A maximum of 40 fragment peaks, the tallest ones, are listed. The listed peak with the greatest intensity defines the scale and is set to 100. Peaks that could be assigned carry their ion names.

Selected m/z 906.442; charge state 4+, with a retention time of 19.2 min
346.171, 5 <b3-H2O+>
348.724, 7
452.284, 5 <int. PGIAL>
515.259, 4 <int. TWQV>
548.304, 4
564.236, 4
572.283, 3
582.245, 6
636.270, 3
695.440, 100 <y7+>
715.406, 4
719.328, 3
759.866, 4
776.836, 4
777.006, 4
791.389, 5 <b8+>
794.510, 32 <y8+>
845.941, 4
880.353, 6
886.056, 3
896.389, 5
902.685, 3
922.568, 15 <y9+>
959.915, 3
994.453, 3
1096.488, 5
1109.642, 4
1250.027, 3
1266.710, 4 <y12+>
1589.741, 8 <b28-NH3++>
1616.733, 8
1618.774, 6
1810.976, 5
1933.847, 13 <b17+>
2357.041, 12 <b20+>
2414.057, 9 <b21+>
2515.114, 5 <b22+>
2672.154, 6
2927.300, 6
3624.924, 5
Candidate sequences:
1) LSYGGVDVSDKFDYAW[Oxidation]NPYYGTWQVPGIALPK 35%
Precursor neutral mass: 3621.739 Da

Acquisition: Digestion enzyme: trypsin. Fragmentation: CID; instrument: timsTOF Pro.